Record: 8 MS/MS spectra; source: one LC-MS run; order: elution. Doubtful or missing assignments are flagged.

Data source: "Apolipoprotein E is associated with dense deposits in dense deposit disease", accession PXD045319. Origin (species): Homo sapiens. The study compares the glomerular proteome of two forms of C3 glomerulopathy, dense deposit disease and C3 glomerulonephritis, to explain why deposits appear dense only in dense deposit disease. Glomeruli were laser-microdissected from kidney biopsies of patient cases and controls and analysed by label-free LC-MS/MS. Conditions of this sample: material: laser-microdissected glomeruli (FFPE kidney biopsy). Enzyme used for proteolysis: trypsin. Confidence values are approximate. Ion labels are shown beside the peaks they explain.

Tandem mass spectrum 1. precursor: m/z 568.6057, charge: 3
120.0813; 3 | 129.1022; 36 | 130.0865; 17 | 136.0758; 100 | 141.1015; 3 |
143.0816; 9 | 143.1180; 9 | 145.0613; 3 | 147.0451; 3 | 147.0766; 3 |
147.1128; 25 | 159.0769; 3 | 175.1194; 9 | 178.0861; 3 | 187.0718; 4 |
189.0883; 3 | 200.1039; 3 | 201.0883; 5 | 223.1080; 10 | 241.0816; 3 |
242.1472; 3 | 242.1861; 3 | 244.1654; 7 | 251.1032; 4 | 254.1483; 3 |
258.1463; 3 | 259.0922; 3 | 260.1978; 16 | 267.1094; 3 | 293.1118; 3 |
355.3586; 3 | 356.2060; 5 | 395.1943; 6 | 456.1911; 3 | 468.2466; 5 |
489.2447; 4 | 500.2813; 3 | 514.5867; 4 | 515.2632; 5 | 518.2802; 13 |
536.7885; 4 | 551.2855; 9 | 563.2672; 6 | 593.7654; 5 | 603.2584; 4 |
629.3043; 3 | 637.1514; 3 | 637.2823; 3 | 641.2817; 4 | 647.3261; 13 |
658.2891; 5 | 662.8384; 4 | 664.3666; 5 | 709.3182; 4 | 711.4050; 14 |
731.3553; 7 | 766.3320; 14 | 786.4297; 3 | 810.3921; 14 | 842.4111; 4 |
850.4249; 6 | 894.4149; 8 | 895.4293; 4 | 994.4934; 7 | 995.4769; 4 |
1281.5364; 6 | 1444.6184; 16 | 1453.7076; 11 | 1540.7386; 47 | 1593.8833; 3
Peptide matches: no peptide assigned

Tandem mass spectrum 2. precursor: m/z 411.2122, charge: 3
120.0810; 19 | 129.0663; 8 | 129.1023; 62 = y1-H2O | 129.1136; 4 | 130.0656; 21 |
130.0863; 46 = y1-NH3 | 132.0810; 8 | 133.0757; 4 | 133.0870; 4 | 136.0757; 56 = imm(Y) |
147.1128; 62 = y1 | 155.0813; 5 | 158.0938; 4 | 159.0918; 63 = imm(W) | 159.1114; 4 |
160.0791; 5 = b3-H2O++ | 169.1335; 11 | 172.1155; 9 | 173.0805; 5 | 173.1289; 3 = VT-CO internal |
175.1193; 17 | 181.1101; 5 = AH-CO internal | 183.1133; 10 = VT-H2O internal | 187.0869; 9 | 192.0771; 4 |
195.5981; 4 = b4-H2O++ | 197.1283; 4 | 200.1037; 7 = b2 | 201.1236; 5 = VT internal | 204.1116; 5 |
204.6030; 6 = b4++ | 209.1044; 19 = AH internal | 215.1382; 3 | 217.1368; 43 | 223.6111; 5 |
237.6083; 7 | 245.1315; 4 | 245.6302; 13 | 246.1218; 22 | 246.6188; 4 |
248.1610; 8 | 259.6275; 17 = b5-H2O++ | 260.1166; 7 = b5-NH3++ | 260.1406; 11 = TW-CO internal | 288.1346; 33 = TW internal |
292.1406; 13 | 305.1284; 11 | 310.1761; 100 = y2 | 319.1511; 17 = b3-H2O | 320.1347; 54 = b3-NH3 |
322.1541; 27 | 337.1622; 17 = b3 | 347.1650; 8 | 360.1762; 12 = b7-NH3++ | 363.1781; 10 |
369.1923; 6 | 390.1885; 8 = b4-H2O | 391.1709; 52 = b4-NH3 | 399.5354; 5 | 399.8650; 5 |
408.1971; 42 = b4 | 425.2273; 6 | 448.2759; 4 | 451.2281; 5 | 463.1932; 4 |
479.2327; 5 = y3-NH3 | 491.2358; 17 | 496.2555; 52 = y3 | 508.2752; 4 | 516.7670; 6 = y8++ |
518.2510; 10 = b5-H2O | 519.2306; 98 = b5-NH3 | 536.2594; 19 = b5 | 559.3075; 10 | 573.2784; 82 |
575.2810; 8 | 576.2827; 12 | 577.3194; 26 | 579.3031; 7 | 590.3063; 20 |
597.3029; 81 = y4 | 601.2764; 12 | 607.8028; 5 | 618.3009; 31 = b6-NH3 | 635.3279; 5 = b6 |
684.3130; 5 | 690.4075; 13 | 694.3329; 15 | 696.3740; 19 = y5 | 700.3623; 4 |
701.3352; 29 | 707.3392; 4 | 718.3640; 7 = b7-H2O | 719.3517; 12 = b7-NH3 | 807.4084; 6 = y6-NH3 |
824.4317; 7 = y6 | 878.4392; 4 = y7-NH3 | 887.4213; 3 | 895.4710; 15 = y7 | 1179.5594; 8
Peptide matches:
1. QAHAQVTWYK, near certain, 99%
Calculated mass: 1230.6146 Da
Precursor error: +0.2 ppm
Intensity explained: 63%
From protein: Basement membrane-specific heparan sulfate proteoglycan core protein (HSPG2, P98160)

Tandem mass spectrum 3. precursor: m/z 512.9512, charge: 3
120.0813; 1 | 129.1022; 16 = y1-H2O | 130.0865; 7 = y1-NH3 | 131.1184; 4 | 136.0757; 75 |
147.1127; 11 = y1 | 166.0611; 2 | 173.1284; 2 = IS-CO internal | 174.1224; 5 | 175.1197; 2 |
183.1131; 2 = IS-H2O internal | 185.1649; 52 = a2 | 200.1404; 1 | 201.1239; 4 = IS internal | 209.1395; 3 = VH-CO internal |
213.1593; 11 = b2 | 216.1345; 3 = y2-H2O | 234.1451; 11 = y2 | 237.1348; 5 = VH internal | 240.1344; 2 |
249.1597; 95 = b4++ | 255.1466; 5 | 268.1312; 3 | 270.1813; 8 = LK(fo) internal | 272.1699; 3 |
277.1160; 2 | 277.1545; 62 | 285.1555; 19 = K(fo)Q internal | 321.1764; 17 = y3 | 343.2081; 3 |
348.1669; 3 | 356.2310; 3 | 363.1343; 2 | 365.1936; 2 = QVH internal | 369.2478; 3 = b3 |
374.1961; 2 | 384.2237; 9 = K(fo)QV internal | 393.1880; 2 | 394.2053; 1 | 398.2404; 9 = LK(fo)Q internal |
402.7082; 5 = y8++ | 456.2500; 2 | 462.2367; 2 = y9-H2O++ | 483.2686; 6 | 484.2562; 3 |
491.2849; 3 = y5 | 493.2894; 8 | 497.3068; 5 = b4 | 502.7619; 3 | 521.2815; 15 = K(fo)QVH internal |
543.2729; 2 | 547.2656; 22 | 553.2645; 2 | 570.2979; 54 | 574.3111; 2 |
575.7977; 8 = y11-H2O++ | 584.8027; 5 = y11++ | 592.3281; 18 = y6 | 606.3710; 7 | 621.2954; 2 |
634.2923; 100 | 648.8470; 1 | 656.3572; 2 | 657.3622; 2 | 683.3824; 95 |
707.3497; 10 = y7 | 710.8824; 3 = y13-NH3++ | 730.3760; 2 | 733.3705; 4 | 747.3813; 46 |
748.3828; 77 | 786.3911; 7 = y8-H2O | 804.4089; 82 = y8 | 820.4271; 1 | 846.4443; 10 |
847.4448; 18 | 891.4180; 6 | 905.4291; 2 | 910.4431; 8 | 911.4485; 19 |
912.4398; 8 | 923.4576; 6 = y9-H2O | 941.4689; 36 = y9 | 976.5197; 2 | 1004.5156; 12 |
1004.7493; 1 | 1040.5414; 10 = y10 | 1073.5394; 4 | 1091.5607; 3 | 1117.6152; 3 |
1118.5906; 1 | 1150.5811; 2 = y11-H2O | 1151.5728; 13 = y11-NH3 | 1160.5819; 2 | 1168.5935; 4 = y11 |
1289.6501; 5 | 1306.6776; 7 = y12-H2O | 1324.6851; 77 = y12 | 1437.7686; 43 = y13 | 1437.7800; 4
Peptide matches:
1. VLK(fo)QVHPDTGISSK, very likely, 85%
Calculated mass: 1535.8308 Da
Precursor error: +0.7 ppm
Intensity explained: 47%

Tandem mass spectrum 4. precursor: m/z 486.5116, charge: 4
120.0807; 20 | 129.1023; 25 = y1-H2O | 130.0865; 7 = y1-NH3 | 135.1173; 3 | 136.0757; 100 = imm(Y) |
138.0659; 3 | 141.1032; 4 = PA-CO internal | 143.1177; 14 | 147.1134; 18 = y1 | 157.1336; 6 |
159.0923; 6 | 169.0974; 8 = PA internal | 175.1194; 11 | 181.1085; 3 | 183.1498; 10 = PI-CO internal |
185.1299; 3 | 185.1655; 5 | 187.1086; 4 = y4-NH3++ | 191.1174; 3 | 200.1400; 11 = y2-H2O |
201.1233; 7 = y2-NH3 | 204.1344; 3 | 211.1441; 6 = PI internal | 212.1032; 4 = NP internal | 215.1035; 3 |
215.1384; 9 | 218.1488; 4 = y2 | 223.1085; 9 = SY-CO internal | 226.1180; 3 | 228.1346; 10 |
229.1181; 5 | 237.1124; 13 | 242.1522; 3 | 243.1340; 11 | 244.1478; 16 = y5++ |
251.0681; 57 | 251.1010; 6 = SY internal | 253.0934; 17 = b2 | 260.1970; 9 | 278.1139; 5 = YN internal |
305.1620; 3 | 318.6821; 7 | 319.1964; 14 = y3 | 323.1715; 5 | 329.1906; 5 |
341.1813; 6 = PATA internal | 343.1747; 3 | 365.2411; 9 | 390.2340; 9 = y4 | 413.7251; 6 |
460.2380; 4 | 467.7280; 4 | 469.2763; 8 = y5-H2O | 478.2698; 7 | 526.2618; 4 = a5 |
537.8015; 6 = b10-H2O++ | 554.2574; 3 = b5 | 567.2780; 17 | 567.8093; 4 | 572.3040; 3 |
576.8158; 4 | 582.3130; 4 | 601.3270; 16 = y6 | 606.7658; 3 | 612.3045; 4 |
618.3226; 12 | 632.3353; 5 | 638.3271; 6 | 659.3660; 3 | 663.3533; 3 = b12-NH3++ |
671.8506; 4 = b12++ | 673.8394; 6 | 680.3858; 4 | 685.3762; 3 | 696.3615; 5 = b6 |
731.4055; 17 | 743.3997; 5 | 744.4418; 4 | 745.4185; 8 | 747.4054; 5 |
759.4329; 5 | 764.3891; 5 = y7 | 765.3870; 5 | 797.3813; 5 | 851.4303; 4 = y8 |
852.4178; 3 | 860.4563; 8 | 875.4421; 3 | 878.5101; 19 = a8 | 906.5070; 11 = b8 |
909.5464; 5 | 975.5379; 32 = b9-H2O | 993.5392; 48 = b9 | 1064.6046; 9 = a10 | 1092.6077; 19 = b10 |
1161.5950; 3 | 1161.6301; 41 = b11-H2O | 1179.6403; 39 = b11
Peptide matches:
1. HDTSLK(me)PISVSYNPATAK, very likely, 90%
Calculated mass: 1942.0160 Da
Precursor error: +0.7 ppm
Intensity explained: 58%
From protein: Carbonic anhydrase 1 (CA1, P00915)

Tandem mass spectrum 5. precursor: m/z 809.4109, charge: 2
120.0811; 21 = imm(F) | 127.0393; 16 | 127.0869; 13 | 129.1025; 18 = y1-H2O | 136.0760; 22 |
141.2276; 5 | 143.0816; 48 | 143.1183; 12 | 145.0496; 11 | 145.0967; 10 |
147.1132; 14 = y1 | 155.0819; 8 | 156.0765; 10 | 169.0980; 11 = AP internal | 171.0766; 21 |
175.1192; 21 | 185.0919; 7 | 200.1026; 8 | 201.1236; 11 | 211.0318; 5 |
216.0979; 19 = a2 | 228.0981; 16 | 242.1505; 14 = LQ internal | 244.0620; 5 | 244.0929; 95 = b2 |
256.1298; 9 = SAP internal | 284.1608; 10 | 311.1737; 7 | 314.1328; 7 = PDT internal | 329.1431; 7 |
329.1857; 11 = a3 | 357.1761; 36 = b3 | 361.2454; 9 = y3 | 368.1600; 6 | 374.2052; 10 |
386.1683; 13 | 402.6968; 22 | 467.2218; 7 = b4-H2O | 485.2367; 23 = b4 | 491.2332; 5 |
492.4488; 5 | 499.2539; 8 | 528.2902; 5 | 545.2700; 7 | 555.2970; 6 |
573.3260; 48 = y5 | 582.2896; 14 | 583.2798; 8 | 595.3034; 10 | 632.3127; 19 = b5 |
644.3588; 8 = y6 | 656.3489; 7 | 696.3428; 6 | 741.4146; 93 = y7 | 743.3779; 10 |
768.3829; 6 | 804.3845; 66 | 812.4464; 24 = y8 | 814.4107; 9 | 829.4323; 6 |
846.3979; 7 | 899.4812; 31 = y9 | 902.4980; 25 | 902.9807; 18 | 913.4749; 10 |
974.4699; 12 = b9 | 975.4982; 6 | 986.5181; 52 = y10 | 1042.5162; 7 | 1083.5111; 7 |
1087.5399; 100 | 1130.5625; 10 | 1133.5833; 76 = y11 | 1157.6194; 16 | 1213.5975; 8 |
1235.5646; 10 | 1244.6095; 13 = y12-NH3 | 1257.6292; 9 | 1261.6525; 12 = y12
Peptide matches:
1. (cam)-ADLQFSSAPAPDTLK, likely, 70%

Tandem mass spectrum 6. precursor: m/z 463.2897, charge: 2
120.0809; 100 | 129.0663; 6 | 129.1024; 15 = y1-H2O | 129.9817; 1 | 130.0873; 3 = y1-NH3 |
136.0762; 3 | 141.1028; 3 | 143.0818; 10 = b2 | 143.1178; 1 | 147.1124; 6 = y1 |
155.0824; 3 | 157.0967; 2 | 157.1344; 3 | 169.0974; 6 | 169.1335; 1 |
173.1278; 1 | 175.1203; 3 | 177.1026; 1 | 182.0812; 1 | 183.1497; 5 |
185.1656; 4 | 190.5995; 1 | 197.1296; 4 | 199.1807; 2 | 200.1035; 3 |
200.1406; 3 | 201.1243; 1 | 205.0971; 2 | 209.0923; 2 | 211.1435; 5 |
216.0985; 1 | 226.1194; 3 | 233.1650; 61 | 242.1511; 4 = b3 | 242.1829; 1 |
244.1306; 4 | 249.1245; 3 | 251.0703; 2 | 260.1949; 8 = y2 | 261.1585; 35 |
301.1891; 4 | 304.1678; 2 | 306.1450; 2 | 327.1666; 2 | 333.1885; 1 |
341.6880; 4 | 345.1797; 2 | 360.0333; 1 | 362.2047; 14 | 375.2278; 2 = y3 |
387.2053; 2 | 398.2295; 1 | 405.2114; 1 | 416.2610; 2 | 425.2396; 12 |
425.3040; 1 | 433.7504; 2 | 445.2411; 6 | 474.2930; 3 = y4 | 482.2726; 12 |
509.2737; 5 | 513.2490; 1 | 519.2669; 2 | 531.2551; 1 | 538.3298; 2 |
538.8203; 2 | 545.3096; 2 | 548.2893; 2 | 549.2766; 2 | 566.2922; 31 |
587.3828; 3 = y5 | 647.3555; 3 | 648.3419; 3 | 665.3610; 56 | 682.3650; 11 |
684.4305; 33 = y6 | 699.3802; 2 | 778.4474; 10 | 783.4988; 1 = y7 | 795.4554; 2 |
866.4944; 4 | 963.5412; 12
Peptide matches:
1. AAVPIVN(deam)LK, very likely, 90%
Calculated mass: 924.5644 Da
Precursor error: +0.5 ppm
Intensity explained: 15%
From protein: Collagen alpha-1(XVIII) chain (COL18A1, P39060)

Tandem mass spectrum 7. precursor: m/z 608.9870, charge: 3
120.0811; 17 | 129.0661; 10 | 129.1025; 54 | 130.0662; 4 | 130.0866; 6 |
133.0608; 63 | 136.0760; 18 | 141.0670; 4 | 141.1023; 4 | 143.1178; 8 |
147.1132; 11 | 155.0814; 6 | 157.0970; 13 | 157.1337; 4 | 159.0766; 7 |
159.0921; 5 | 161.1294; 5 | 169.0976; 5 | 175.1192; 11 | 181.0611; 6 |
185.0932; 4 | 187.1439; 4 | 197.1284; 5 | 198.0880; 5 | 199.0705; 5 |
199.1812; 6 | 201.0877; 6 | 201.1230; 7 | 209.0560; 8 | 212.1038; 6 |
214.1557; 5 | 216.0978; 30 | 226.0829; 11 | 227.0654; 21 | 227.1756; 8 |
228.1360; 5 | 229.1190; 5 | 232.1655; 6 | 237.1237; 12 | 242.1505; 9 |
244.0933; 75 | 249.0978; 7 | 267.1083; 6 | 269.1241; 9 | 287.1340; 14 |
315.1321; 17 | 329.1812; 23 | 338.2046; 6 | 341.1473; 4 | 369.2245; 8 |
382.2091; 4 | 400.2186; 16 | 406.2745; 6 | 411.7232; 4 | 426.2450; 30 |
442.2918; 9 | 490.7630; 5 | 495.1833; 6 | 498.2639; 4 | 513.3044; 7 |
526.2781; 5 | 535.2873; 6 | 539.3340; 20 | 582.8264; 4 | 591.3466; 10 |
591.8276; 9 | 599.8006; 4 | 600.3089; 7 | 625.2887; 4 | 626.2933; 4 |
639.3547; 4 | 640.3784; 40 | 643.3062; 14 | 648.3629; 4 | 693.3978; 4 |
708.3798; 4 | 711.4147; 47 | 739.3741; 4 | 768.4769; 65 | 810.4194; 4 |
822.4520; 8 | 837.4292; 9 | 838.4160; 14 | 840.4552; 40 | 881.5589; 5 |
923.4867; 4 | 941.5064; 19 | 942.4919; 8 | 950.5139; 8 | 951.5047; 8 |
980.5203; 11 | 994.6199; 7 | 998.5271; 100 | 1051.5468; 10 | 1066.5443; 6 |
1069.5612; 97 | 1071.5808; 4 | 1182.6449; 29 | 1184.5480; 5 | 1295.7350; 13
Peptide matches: unidentified

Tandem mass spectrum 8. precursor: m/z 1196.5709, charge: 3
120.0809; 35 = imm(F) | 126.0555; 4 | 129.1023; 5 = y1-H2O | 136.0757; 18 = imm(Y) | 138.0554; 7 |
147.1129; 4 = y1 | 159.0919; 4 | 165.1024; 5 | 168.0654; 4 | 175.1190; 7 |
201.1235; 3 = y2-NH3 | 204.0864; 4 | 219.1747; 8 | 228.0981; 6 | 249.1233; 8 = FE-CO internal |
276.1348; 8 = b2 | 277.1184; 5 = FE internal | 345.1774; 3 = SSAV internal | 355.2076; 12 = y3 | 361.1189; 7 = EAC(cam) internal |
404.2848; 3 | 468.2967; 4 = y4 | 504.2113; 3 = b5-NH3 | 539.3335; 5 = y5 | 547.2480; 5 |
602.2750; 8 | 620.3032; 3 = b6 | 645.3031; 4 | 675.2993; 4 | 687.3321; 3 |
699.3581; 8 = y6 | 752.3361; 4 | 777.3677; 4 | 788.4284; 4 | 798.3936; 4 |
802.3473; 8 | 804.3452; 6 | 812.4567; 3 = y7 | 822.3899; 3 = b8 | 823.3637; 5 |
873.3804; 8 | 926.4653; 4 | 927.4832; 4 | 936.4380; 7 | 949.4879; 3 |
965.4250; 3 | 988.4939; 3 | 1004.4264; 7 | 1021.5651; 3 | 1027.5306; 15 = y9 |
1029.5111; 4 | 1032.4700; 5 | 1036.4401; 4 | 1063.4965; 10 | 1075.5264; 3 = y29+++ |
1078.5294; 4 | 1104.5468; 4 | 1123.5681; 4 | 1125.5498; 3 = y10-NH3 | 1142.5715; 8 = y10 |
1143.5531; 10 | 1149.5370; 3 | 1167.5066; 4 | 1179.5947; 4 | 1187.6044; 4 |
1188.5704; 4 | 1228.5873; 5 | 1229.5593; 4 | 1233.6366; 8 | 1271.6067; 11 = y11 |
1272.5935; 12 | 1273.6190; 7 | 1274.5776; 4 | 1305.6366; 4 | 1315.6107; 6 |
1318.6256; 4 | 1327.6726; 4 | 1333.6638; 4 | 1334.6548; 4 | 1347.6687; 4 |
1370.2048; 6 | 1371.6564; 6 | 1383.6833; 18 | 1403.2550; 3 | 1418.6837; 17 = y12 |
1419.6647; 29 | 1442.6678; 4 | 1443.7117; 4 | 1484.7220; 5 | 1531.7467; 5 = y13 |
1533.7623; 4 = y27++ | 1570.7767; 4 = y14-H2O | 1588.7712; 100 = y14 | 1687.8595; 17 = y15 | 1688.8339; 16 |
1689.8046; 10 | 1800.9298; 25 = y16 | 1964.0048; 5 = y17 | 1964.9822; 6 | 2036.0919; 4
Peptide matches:
1. FQSSAVMALQEAC(cam)EAYLVGLFEDTNLC(cam)AIHAK via the M+1 peak, toss-up, 40%
2. FQ(deam)SSAVMALQEAC(cam)EAYLVGLFEDTNLC(cam)AIHAK, long shot, 25%
3. FQSSAVMALQ(deam)EAC(cam)EAYLVGLFEDTNLC(cam)AIHAK, long shot, 15%